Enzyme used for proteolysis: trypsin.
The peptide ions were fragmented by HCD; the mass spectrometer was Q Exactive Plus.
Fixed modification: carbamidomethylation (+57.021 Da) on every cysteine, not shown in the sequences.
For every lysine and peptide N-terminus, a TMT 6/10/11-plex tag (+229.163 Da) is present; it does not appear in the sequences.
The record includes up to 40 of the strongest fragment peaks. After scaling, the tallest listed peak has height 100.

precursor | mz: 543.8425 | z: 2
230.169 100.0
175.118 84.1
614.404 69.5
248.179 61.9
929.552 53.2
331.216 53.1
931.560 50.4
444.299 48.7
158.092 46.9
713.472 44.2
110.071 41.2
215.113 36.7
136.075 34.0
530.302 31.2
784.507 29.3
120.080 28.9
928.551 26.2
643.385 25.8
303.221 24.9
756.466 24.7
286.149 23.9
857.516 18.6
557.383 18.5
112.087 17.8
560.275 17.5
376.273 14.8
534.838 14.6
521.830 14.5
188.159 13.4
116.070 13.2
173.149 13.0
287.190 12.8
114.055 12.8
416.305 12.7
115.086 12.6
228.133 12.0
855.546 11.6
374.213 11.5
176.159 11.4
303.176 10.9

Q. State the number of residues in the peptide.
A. 9 residues long.

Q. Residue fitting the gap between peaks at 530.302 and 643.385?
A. The gap is 113.083, which matches leucine or isoleucine (L/I), residue mass 113.084.

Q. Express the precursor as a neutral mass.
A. That works out to 1085.670 Da: (m/z − 1.00728) × 2.

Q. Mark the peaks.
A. 230.17 whole tag; 175.12 y1+; 614.40 b4+; 331.22 b1+; 444.30 b2+; 158.09 y1-NH3+; 713.47 b5+; 215.11 y2-NH3+; 530.30 y6+; 784.51 b6+; 643.39 y7+; 303.22 a1+; 756.47 y8+; 286.15 y3-NH3+; 557.38 b3+; 112.09 R-NH3 immonium; 534.84 prec-H2O++; 416.31 a2+; 228.13 int GVA; 855.55 b7+; 374.21 y4+; 303.18 y3+

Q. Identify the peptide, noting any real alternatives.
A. TIIGVAAGR (high)

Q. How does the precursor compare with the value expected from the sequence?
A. That is an error of -5.1 ppm, since the calculated m/z is 543.8453.

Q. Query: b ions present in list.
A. b1, b2, b3, b4, b5, b6 and b7.